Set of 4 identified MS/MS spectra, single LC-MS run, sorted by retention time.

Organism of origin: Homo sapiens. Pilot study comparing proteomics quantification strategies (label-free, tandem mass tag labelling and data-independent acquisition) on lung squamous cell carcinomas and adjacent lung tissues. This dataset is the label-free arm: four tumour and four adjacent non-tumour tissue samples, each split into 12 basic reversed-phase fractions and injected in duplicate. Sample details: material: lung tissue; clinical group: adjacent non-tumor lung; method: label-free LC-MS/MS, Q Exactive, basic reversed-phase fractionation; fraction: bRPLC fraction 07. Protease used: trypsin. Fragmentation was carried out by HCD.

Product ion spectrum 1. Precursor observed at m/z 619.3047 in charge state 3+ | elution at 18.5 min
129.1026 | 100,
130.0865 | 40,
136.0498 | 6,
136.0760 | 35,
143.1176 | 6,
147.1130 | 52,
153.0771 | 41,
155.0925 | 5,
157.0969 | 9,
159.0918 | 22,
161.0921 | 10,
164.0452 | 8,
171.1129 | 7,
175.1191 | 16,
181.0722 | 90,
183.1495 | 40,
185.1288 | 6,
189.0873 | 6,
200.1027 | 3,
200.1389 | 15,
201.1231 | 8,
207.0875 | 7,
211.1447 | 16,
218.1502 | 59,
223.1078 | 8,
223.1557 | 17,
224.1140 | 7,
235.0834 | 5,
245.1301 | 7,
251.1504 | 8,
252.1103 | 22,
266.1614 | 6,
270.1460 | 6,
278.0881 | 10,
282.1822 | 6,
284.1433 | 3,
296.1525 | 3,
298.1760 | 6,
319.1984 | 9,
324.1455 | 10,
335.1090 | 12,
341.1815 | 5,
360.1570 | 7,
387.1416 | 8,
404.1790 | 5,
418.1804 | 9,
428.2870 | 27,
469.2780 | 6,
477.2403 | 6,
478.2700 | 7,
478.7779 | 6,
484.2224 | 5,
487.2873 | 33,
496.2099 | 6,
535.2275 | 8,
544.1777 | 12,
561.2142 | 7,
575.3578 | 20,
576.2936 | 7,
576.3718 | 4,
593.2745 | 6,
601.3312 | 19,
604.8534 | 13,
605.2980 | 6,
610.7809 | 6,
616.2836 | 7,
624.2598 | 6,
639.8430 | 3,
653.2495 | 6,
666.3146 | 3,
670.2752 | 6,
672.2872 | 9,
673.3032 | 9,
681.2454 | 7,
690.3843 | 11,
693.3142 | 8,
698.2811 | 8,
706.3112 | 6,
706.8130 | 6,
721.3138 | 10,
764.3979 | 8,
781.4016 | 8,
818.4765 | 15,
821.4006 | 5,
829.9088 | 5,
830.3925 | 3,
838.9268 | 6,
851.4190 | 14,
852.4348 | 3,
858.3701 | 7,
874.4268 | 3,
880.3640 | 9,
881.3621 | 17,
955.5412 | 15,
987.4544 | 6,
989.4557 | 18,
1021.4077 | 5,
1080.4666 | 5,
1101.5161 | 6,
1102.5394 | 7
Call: [+43.0058]-HNGPEHWHKDFPIAK
Posterior probability: 0.99
Precursor mass error: +0.5 ppm | Share of listed intensity explained: 47% | From protein: Carbonic anhydrase 2 (CA2, P00918) | Position in protein: 10-24 | Neutral mass: 1854.892 Da | Residues whose order the peaks leave open: G3-E5, H6-W7, P12-I13
Assigned peaks:
y1-H2O 129.10
y1-NH3 130.09
y1 147.11
a1 153.08
W immonium 159.09
b1 181.07
y2-H2O 200.14
y2-NH3 201.12
y2 218.15
b2-NH3 278.09
PIA internal 282.18
a3 324.15
b3-NH3 335.11
DFP internal 360.16
y4 428.29
y8 2+ 478.27
y5 575.36
y10 2+ 639.84
y6 690.38
y13 2+ 781.40
y7 818.48
y14-NH3 2+ 829.91
y8 955.54
b8-NH3 1021.41

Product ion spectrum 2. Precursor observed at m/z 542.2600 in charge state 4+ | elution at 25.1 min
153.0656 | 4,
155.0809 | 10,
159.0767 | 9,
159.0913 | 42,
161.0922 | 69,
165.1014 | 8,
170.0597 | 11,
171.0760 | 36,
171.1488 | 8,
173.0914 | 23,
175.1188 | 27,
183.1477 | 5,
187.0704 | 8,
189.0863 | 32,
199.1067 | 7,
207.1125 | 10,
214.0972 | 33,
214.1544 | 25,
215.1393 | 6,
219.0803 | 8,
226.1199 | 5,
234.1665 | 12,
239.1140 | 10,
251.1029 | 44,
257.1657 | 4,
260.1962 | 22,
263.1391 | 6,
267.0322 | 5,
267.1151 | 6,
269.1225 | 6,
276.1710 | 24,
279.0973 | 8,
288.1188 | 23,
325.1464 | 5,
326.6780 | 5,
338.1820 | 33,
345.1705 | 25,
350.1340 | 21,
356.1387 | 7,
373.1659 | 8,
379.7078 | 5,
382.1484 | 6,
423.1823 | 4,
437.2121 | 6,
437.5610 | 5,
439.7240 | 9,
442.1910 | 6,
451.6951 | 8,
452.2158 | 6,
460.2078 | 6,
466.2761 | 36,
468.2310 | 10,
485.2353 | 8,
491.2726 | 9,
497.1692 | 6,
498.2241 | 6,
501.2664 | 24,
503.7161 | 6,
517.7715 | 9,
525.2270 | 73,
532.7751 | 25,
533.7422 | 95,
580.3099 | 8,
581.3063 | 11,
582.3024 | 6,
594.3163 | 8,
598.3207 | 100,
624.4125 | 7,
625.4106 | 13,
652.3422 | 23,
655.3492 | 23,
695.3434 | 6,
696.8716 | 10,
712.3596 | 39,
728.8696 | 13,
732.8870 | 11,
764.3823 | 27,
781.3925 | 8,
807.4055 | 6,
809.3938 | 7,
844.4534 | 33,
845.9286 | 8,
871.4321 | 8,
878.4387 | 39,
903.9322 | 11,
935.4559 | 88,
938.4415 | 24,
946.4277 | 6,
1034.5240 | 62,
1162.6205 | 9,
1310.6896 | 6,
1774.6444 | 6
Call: TSTADYAM[+15.9949]FKVGPEADKYR
Posterior probability: 0.99
Precursor mass error: +0.4 ppm | Share of listed intensity explained: 38% | From protein: Fibrinogen gamma chain (FGG, P02679) | Position in protein: 283-301 | Neutral mass: 2165.011 Da | Residues whose order the peaks leave open: T1-S2, T3-D5
Assigned peaks:
a2 161.09
b2-H2O 171.08
y1 175.12
b2 189.09
TAD internal 288.12
y5 2+ 326.68
y2 338.18
ADY internal 350.13
y7 2+ 439.72
y3 466.28
y8 2+ 468.23
DYAM[+15.9949] internal 497.17
y9 2+ 517.77
y4 581.31
y5 652.34
y11 2+ 655.35
y12-CH4SO 2+ 696.87
y12 2+ 728.87
y13 2+ 764.38
y6 781.39
y14 2+ 845.93
y7 878.44
y8 935.46
y9 1034.52
y10 1162.62

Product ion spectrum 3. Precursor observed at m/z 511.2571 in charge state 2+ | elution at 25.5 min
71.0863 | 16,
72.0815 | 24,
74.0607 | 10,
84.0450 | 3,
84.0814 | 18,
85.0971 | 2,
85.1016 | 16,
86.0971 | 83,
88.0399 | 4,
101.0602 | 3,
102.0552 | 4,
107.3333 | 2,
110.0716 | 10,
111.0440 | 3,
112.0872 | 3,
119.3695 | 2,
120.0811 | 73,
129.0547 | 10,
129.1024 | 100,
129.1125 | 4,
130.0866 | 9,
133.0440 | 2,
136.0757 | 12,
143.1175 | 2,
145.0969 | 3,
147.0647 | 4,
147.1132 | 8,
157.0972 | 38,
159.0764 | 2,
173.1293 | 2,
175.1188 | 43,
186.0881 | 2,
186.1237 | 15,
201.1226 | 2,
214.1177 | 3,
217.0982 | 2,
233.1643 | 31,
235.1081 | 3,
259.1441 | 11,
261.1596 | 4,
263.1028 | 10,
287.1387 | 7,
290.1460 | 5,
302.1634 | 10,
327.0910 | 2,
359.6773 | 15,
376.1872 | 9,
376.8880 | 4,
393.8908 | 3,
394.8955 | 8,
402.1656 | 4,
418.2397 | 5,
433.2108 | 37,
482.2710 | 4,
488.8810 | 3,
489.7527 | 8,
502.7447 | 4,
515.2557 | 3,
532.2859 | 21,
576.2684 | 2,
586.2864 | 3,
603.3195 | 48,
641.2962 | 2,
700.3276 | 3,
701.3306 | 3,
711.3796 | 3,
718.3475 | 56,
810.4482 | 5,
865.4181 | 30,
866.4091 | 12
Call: [+43.0058]-LFDANKDR
Posterior probability: 0.99
Precursor mass error: +0.8 ppm | Share of listed intensity explained: 67% | From protein: Glucose-6-phosphate isomerase (GPI, P06744) | Position in protein: 29-36 | Neutral mass: 1020.500 Da | Residues whose order the peaks leave open: none
Assigned peaks:
K-NH3 immonium 84.08
L/I immonium 86.10
D immonium 88.04
R-NH3 immonium 112.09
F immonium 120.08
a1 129.10
R immonium 129.11
b1 157.10
y1 175.12
AN internal 186.09
FD-CO internal 235.11
FD internal 263.10
y2 290.15
y5 2+ 302.16
y6 2+ 359.68
y3 418.24
y7 2+ 433.21
precursor-NH3 2+ 502.74
y4-NH3 515.26
y4 532.29
y5 603.32
y6 718.35
y7 865.42

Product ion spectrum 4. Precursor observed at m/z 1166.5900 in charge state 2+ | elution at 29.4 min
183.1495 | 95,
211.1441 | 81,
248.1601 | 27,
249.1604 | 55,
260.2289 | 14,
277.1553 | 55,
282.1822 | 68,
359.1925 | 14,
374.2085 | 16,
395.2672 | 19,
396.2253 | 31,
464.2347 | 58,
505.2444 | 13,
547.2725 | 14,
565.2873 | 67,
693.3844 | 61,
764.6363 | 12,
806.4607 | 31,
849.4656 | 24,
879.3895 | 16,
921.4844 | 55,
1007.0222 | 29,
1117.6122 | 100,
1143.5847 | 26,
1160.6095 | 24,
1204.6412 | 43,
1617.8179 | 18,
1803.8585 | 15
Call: [+43.0058]-LYPIANGNNQSPVDIKTSETK
Posterior probability: 0.99
Precursor mass error: -2.2 ppm | Share of listed intensity explained: 75% | From protein: Carbonic anhydrase 1 (CA1, P00915) | Position in protein: 20-40 | Neutral mass: 2331.165 Da | Residues whose order the peaks leave open: L1-Y2, P3-N6, G7-Q10, P12-V13, S18-E19, T20-K21
Assigned peaks:
PI-CO internal 183.15
PI internal 211.14
y2 248.16
PIA internal 282.18
y3-H2O 359.19
YPI internal 374.21
PIAN internal 396.23
y4 464.23
y5-H2O 547.27
y5 565.29
y6 693.38
y7 806.46
y8 921.48
y19 2+ 1007.02
y10 1117.61
y11 1204.64
y15 1617.82